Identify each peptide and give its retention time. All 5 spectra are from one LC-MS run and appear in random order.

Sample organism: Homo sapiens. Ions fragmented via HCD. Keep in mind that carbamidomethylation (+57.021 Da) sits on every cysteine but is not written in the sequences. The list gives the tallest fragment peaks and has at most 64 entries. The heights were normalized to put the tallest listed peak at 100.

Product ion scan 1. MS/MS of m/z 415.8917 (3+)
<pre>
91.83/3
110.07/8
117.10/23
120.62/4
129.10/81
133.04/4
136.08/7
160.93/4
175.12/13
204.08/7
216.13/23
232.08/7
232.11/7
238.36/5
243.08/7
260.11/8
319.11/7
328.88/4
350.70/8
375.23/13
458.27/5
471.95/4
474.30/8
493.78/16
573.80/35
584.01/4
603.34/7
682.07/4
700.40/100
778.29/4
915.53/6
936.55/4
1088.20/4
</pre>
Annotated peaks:
y1 175.12
y3 375.23
y4 474.30
y5 603.34
y6 700.40
y6^2 350.70
y8 915.53
y8^2 458.27
y9^2 493.78
y10^2 573.80
b2 260.11
a2 232.11
internal-CA-28 204.08
internal-SK 216.13
internal-CA 232.08
internal-CAS 319.11
imm(C(cam)) 133.04
Best match: VCASKPEVTVR - 99%
RT (min): 12.7

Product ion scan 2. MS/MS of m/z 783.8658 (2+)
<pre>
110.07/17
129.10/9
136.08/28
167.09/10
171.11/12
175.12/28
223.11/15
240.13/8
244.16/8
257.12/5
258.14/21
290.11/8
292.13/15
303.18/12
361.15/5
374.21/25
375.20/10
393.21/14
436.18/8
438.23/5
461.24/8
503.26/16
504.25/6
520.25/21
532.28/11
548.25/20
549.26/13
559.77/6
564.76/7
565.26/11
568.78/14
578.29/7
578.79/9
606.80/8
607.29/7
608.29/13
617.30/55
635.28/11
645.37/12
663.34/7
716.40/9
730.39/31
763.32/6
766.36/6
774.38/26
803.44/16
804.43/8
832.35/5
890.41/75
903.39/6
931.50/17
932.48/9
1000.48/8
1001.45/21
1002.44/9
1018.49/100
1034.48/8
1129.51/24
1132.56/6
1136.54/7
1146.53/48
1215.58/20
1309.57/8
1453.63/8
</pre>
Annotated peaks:
y1 175.12
y2 303.18
y3 374.21
y4 503.26
y5 617.30
y6 730.39
y7 890.41
y9 1146.53
b2 171.11
b3 258.14
b5 549.26
y8-17 1001.45
y9-17 1129.51
y9-18^2 564.76
y9-17^2 565.26
b3-18 240.13
internal-QQ 257.12
internal-YQ 292.13
imm(Y) 136.08
Best match: IGSYQQCINEAQR - 90%
RT (min): 16.4

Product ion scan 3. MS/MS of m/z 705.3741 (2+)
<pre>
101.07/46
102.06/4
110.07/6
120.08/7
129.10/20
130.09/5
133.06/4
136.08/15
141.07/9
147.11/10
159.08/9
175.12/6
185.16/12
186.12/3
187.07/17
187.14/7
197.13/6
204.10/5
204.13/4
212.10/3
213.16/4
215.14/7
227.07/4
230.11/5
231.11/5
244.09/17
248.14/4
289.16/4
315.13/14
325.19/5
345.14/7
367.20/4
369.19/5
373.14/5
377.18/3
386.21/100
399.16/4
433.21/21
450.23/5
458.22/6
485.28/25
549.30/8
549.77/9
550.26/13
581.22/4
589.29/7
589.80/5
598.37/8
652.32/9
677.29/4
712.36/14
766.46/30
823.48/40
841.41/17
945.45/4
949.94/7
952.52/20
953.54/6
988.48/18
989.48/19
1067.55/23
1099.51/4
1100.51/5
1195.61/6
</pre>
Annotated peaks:
y1 175.12
y3 289.16
y4 386.21
y5 485.28
y6 598.37
y8 766.46
y9 823.48
y10 952.52
y11 1067.55
y12 1195.61
b2 215.14
b4 458.22
y4-17 369.19
y12-17^2 589.80
b2-18 197.13
b3-18 325.19
a2 187.14
internal-EG-28 159.08
internal-LV-28 185.16
internal-EG 187.07
internal-PGG 212.10
internal-LV 213.16
internal-TQ 230.11
internal-QD 244.09
internal-TQD 345.14
internal-QDE 373.14
imm(Q) 101.07
imm(E) 102.06
Best match: LTQDEGPALVPGGR - 99%
RT (min): 18.4

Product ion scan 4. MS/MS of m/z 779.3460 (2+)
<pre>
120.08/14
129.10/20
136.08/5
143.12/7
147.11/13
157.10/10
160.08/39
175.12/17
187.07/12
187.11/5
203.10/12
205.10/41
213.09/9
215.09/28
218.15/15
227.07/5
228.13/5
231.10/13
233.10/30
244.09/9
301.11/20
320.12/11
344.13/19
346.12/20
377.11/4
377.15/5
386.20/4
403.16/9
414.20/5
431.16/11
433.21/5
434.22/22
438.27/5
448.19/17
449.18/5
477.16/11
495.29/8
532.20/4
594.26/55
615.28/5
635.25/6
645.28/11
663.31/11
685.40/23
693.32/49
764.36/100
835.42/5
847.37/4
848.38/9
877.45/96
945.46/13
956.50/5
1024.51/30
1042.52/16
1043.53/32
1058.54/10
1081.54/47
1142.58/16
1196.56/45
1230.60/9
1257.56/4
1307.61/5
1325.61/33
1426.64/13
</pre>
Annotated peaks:
y1 147.11
y2 218.15
y4 434.22
y5 594.26
y6 693.32
y7 764.36
y8 877.45
y9 1024.51
y10 1081.54
y11 1196.56
y12 1325.61
y12^2 663.31
y13 1426.64
b2 233.10
b4 477.16
y1-18 129.10
b2-18 215.09
b3-18 344.13
b8-18 847.37
a2 205.10
internal-TE-28 203.10
internal-TE-18 213.09
internal-TE 231.10
internal-DGF 320.12
internal-TED 346.12
internal-DGFL 433.21
imm(F) 120.08
Best match: MTEDGFLAVCSEAK - 99%
RT (min): 24.0

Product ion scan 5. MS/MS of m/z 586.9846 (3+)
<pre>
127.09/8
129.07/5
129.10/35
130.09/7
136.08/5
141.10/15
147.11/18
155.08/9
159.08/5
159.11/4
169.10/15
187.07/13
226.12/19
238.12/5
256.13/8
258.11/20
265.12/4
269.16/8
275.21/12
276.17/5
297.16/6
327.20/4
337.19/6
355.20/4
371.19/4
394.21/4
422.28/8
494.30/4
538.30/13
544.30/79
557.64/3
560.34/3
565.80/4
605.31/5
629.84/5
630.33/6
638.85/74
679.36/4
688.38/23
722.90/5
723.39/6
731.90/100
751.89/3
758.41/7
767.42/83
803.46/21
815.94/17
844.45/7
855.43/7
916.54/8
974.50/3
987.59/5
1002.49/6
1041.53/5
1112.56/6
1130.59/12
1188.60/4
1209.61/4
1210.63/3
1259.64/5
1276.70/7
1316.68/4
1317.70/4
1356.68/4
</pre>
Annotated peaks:
y1 147.11
y2 275.21
y3 422.28
y10 1276.70
y10^2 638.85
y11^2 688.38
y12^2 731.90
y13^2 767.42
y14^2 815.94
y14^3 544.30
y15^2 844.45
b2 129.07
b3 226.12
b4 297.16
y1-18 129.10
y1-17 130.09
y10-18^2 629.84
y10-17^2 630.33
y12-18^2 722.90
y12-17^2 723.39
y13-18^2 758.41
a4 269.16
internal-GP-28 127.09
internal-PA-28 141.10
internal-GP 155.08
internal-AS 159.08
internal-PA 169.10
internal-PAS-18 238.12
internal-PAS 256.13
internal-FK 276.17
internal-PASV 355.20
Best match: AGPASVPLRTEEEFKK - 99%
RT (min): 16.7